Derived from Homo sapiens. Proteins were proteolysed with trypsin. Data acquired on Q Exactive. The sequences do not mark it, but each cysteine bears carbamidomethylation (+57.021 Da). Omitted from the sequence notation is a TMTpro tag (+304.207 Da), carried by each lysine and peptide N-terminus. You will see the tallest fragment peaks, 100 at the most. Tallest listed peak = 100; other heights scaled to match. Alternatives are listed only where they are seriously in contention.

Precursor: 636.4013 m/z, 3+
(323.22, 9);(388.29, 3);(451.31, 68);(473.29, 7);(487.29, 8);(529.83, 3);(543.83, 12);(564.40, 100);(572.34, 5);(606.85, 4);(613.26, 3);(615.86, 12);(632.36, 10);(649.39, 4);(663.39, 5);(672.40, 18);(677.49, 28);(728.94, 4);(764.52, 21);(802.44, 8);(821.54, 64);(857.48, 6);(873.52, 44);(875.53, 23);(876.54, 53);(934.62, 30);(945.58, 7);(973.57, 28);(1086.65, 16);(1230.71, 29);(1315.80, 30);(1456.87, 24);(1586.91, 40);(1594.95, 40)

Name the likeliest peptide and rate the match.
RTSPQVLGSILK [confident, 99%]

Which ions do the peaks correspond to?
487.29 = b6^2, 543.83 = b7^2, 564.40 = y2, 572.34 = b8^2, 606.85 = b9-H2O^2, 615.86 = b9^2, 632.36 = b3-NH3, 649.39 = b3, 663.39 = b10-H2O^2, 672.40 = b10^2, 677.49 = y3, 728.94 = b11^2, 764.52 = y4, 821.54 = y5, 857.48 = b5-NH3, 934.62 = y6, 945.58 = a6, 973.57 = b6, 1086.65 = b7, 1230.71 = b9, 1456.87 = b11

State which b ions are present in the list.
b3, b6, b7, b8, b9, b10 and b11.

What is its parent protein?
FMR1-interacting protein NUFIP2 (NUFIP2, Q7Z417), residues 570 to 581.

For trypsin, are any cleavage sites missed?
The number of missed sites is 1: after R1.